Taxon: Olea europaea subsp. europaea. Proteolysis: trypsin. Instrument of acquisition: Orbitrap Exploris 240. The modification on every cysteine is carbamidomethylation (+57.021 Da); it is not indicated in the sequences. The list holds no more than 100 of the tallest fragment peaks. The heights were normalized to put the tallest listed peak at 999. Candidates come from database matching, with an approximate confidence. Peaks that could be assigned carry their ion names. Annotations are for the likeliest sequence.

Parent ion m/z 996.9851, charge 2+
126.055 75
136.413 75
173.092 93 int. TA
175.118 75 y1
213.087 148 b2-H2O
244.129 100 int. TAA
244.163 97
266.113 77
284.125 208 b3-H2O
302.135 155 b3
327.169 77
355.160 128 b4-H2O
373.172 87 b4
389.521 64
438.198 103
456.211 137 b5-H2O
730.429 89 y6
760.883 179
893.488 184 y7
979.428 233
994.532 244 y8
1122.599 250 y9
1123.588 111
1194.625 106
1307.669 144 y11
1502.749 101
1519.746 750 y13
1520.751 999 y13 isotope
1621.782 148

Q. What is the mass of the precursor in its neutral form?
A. The expression (m/z − 1.00728) × 2 evaluates to 1991.956 Da.

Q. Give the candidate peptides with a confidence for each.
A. ETAATPDNAQTYNTNLIR
Probability: 99%
Other possibilities: none

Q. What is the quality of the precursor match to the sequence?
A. The calculated value is m/z 996.9847, and the resulting error is +0.4 ppm.

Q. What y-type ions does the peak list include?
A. y1, y6, y7, y8, y9, y11 and y13.

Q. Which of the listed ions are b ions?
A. b3 and b4.

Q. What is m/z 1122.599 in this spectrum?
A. m/z: 1122.599 | Ion: y9 | Description: the last 9 residues (QTYNTNLIR), charge 1+